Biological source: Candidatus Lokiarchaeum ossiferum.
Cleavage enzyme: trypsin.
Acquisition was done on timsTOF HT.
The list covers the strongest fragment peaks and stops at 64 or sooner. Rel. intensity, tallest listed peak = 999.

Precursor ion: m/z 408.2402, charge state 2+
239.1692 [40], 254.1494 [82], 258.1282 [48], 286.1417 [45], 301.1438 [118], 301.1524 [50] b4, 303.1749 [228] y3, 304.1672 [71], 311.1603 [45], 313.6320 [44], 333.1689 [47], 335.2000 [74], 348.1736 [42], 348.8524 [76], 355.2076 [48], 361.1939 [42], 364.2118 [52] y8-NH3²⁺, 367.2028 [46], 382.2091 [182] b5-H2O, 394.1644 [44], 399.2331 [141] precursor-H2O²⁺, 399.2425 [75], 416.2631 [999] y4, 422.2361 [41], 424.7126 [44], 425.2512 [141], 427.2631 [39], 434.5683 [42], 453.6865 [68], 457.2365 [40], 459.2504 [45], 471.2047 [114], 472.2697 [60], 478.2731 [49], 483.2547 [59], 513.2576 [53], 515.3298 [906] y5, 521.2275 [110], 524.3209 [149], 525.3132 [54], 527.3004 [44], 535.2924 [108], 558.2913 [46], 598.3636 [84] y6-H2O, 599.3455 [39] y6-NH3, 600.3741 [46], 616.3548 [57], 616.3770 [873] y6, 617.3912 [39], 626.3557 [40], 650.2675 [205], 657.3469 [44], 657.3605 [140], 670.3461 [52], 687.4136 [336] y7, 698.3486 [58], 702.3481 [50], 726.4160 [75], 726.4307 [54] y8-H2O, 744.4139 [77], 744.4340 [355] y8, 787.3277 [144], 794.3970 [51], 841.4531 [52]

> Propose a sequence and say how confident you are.
  AGATVIGAR (prob. 99%)

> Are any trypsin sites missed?
Missed cleavages: none.